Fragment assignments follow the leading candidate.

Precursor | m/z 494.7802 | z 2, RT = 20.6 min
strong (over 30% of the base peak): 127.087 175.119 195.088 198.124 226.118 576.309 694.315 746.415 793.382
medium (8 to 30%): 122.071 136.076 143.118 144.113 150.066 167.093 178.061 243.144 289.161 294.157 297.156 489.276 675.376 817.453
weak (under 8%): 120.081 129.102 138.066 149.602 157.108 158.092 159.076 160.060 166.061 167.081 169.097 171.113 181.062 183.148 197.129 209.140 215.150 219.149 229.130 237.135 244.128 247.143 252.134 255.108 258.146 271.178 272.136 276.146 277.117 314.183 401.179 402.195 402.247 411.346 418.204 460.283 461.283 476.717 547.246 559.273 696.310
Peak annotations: internal-AV-CO (143.118); a(1) (144.113); y(1)-H2O (157.108); y(1)-NH3 (158.092); internal-AV (171.113); y(1) (175.119); a(2) (215.150); b(2)-NH3 (226.118); y(2)-NH3 (229.130); b(2) (243.144); internal-SGV (244.128); internal-AVS (258.146); b(6) 2+ (294.157); b(3)-NH3 (297.156); b(3) (314.183); y(4) (402.247); y(5) (489.276); y(6) (576.309); y(7) (675.376); y(8) (746.415); y(9) (817.453)
Candidate peptides:
#1 K[Carbamyl]AAVSSGVAR - strong
#2 [Carbamyl]-KAAVSSGVAR - very weak
Mods: carbamylation on K1; Theoretical neutral mass: 987.5461 Da; From protein: Malic enzyme (PTSG_02002, F2TZL0); Precursor neutral mass: 987.546 Da; Order not shown by the fragments: G7-A9

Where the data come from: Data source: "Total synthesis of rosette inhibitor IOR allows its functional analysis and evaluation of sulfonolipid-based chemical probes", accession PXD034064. The study examines the function and protein binding partners of the bacterial sulfonolipid IOR-1A, an inhibitor of rosette formation in the choanoflagellate Salpingoeca rosetta. Synthetic photoaffinity IOR probes were applied to live cells or lysates of S. rosetta and of the bacteria Algoriphagus machipongonensis and Echinicola pacifica. After UV crosslinking, probe-bound proteins were enriched and identified by chemical proteomics. The proteins underwent trypsin digestion.